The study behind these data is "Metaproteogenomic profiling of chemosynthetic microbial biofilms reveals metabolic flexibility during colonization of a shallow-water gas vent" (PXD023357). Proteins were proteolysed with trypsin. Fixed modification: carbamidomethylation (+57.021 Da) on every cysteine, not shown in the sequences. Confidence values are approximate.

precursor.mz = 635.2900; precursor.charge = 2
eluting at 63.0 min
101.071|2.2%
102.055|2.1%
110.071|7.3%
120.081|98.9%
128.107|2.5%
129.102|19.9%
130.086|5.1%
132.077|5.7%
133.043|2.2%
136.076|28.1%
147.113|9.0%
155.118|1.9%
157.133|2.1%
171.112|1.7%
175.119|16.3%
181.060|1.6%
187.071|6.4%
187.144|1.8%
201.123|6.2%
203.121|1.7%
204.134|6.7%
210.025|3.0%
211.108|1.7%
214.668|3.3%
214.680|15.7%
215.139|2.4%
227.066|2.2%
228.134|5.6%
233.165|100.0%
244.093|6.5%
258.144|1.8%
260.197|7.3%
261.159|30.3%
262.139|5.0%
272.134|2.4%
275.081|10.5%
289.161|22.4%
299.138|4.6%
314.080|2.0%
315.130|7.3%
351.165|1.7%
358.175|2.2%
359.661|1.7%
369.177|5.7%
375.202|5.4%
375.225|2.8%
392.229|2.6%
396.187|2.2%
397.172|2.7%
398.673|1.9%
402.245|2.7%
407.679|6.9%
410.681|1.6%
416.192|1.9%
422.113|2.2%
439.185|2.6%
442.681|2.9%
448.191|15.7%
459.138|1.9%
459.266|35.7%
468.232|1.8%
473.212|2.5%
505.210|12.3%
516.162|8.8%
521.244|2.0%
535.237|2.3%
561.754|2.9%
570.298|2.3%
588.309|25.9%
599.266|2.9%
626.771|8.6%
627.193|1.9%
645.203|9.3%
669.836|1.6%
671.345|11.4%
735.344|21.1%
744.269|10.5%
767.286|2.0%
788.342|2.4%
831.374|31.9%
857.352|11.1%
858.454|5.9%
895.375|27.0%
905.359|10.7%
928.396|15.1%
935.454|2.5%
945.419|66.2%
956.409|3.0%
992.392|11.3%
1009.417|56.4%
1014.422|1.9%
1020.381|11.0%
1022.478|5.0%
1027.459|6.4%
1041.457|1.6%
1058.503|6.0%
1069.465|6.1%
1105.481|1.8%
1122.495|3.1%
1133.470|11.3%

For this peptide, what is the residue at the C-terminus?
The residue is arginine (R).

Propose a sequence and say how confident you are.
FLNCM[+15.9949]EGINR
Est. probability: 0.99

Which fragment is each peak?
102.06 immonium E | 120.08 immonium F | 133.04 immonium C(cam) | 171.11 int. GI | 175.12 y1 | 187.07 int. EG | 228.13 int. LN | 233.17 a2 | 261.16 b2 | 272.13 y2-NH3 | 275.08 int. NC | 289.16 y2 | 358.18 b3-NH3 | 359.66 y6-NH3^2+ | 375.20 b3 | 402.25 y3 | 416.19 y7-CH4SO^2+ | 422.11 int. NCM[+15.9949] | 439.19 y7-H2O^2+ | 448.19 y7^2+ | 459.27 y4 | 473.21 y8-CH4SO^2+ | 505.21 y8^2+ | 535.24 b4 | 561.75 y9^2+ | 570.30 y5-H2O | 588.31 y5 | 626.77 prec-NH3^2+ | 671.35 y6-CH4SO | 735.34 y6 | 831.37 y7-CH4SO | 895.38 y7 | 945.42 y8-CH4SO | 992.39 y8-NH3 | 1009.42 y8 | 1058.50 y9-CH4SO | 1105.48 y9-NH3 | 1122.50 y9

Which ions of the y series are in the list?
y1, y2, y3, y4, y5, y6, y7, y8 and y9.

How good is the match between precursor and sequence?
Calculated m/z: 635.2894; error: +1.0 ppm.

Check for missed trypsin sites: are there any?
Missed cleavages: none.